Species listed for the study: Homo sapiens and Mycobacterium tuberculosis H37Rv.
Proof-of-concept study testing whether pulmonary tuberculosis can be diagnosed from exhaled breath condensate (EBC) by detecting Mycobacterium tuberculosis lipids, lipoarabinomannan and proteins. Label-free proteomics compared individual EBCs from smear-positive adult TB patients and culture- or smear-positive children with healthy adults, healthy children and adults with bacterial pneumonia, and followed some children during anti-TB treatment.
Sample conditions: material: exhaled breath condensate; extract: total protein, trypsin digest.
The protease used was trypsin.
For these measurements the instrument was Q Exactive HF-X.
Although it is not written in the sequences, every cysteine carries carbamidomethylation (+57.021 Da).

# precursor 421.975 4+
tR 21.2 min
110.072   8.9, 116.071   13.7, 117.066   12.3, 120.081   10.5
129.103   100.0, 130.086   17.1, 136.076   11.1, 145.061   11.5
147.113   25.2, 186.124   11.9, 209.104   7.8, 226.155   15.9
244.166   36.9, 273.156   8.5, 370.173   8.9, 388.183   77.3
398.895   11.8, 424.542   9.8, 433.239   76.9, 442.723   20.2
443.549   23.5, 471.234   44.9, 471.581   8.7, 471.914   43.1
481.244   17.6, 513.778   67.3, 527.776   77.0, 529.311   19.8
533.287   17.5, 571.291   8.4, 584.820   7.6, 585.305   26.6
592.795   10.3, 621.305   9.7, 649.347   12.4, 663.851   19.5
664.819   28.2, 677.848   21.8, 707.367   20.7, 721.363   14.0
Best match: SGKDPDRFRPDGLPK - high
Modifications: none
Explained intensity: 54%
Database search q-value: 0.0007
Protein match: Serum amyloid A-4 protein (SAA4, P35542)
Ion assignments: 117.066 = a2+; 120.081 = immonium F; 129.103 = y1-H2O+; 130.086 = y1-NH3+; 145.061 = b2+; 147.113 = y1+; 186.124 = internal GK; 226.155 = y2-H2O+; 244.166 = y2+; 273.156 = b3+; 370.173 = b4-H2O+; 388.183 = b4+; 424.542 = b11+++; 433.239 = y11+++; 443.549 = b12+++; 471.581 = y12+++; 481.244 = b13+++; 533.287 = y14+++; 664.819 = b12++; 721.363 = b13++